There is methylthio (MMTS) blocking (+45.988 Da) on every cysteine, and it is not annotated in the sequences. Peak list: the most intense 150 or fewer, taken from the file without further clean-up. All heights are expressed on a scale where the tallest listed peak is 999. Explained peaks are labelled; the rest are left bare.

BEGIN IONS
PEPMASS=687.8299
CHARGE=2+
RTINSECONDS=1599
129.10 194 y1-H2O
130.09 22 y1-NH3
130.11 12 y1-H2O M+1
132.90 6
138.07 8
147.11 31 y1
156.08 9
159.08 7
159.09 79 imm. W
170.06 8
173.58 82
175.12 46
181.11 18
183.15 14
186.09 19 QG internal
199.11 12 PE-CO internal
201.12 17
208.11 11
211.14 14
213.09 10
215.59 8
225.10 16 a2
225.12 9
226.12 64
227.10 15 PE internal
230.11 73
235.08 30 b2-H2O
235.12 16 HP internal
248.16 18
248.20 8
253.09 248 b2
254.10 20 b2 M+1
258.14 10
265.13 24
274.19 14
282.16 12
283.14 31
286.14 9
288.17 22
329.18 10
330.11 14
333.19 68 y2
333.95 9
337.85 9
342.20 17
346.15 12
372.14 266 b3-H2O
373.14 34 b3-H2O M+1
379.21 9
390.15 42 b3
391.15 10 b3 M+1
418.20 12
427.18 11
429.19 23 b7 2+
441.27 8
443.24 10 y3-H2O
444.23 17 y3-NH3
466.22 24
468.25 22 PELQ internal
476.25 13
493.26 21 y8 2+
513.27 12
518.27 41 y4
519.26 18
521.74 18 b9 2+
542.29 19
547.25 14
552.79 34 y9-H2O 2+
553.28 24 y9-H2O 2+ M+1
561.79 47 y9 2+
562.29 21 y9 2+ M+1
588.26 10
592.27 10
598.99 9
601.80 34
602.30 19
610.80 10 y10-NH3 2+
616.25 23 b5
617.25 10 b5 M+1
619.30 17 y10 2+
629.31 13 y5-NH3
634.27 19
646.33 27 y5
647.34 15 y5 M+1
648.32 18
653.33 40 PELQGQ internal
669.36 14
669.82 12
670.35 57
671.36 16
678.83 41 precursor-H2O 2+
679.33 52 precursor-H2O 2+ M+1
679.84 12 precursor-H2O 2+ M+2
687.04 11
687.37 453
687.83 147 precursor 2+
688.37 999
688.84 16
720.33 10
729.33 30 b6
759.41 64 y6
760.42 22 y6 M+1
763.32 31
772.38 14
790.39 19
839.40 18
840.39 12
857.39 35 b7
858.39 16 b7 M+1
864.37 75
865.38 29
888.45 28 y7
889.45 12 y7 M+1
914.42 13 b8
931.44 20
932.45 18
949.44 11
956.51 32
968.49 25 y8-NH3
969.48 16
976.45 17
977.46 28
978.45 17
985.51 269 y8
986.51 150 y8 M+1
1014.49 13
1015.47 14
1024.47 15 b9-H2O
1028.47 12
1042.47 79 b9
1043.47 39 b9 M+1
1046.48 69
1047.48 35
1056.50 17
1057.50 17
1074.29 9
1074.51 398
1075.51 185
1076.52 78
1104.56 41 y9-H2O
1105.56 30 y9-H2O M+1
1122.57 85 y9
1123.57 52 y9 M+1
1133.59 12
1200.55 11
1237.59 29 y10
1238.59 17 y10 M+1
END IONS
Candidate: HDHPELQGQWK
Est. probability: 99%
PTMs: none
Elemental formula: C61H87N19O18
Precursor error: -1.7 ppm
Measured neutral mass: 1373.645 Da

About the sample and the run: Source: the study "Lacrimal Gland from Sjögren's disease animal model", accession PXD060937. The sample under study is from Mus musculus. Conditions of this sample: material: lacrimal gland; strain: BALB/c; health: healthy control; time: 38 weeks of age; extract: urea lysate, S-Trap tryptic digest. enzyme=trypsin. The measurements used Orbitrap Fusion ETD as the mass spectrometer and HCD for fragmentation.